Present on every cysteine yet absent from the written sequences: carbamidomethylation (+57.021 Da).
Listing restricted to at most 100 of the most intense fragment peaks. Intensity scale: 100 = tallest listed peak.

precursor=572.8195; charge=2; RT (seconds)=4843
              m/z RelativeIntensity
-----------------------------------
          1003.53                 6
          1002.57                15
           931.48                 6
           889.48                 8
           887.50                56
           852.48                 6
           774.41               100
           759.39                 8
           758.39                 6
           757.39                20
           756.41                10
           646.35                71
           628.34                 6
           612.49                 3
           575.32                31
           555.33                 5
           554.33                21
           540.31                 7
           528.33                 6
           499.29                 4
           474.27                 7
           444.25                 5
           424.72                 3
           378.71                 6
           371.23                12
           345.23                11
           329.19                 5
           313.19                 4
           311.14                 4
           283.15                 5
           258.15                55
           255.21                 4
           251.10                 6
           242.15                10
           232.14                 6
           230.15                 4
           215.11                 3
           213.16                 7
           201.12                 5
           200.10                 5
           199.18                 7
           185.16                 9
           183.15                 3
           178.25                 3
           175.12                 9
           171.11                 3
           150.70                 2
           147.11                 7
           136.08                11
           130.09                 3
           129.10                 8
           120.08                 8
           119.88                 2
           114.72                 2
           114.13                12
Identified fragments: 171.11 = internal GI | 175.12 = y1+ | 200.10 = internal QA | 215.11 = y2-NH3+ | 230.15 = a3+ | 232.14 = y2+ | 242.15 = internal IQ | 258.15 = b3+ | 313.19 = internal IQA | 345.23 = y3+ | 371.23 = b4+ | 378.71 = y7-H2O++ | 444.25 = y8++ | 474.27 = y4+ | 499.29 = b5+ | 575.32 = y5+ | 628.34 = y6-H2O+ | 646.35 = y6+ | 756.41 = y7-H2O+ | 757.39 = y7-NH3+ | 774.41 = y7+ | 887.50 = y8+
Plausible peptides:
- SGIIQATELGR: 99%
Elemental formula: C48H85N15O17; Calculated mass: 1143.6248 Da; Mass error: -0.3 ppm; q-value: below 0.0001; Protein's organism: Caenorhabditis elegans; Order taken from the database: S1-I3

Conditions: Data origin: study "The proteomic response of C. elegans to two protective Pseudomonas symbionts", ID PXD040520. Sample species: Caenorhabditis elegans. Experimental condition: material: whole body; genotype: wild type; treatment: Escherichia coli OP50 (control); time: 12 h post L4 (young adult); medium: peptone-free medium plates. The protease here was trypsin. The spectra come from Orbitrap Fusion Lumos, and fragmentation was by HCD.